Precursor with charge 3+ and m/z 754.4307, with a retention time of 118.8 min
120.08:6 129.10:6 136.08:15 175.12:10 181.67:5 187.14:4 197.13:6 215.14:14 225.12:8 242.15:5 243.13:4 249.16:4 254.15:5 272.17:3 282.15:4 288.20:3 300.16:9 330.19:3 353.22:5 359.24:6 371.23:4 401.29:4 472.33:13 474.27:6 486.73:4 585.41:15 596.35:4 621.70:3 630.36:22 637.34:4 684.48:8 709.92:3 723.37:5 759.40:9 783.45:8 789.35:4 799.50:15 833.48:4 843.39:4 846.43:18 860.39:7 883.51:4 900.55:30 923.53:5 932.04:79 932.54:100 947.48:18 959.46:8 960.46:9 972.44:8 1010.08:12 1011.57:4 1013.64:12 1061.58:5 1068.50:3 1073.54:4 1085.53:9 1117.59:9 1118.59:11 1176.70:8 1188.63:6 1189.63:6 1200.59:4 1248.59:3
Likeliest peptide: EIGVPTVFNLLGPLTNPARPR
P(correct): 90%
Lower-ranked matches: none
Molecular formula: C103H169N29O28
Precursor error: +0.5 ppm
Bond coverage: 8 of 20
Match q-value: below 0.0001
Protein match: Anthranilate phosphoribosyltransferase (trpD, P9WFX5)
Location: 195-215
Taxon: Mycobacterium tuberculosis
Measured neutral mass: 2260.270 Da
Peak assignments:
mz,ion
120.08,immonium F
175.12,y1
215.14,a2
225.12,b2-H2O
243.13,b2
254.15,internal-GVP
272.17,y2
282.15,b3-H2O
300.16,b3
709.92,y13++
783.45,y14++
883.51,y16++
923.53,y17-NH3++
932.04,y17++
932.54,y17++ M+1
1010.08,y19++
Another precursor seems to contribute: ASGEMLEAAVIAGLTSEGVDALR (3+), giving y2 288.20, y3 359.24, y4 474.27, y6 630.36, y7 759.40, y8 846.43, b9 860.39, y9 947.48, b10 959.46, y11 1117.59, y12 1188.63, b13 1200.59

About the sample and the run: Source organism: Mycobacterium tuberculosis H37Rv. Digest: trypsin. The instrument used was Orbitrap Eclipse.